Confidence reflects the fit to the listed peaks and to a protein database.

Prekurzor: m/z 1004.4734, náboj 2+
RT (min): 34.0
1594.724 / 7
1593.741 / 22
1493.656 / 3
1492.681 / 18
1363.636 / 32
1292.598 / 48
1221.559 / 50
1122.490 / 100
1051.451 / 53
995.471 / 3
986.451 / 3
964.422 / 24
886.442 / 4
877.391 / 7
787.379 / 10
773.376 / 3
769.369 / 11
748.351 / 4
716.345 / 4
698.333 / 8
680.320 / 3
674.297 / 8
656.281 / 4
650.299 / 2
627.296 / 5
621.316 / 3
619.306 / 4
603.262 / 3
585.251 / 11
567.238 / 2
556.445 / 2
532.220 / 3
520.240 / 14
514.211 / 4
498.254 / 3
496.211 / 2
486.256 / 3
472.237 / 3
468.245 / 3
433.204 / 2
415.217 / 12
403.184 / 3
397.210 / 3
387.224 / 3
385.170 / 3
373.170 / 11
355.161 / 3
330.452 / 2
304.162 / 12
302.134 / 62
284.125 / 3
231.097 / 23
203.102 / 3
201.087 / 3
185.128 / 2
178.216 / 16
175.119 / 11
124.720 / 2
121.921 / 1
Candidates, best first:
* TEAITEAAVASSEEVSEER (near certain)
Formula: C81H134N22O37
Calculated monoisotopic mass: 2006.9280 Da
Precursor error: +2.1 ppm
Explained intensity: 86%
Cleavages seen: 17 of 18
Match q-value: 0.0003
Labelled peaks: 175.119 y1, 304.162 y2, 433.204 y3, 520.240 y4, 619.306 y5, 748.351 y6, 877.391 y7, 964.422 y8, 1051.451 y9, 1122.490 y10, 1221.559 y11, 1292.598 y12, 1363.636 y13, 1492.681 y14, 1593.741 y15, 231.097 b2, 302.134 b3, 415.217 b4, 716.345 b7, 787.379 b8, 886.442 b9, 284.125 b3-H2O, 397.210 b4-H2O, 498.254 b5-H2O, 627.296 b6-H2O, 698.333 b7-H2O, 769.369 b8-H2O, 203.102 a2, 387.224 a4, 995.471 prec-H2O++, 185.128 int AI, 201.087 int EA, 373.170 int TEAA, 1594.724 y15 M+1

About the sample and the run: The peptide ions were fragmented by HCD; the mass spectrometer was Orbitrap Fusion ETD. Origin: chemical peptide synthesis.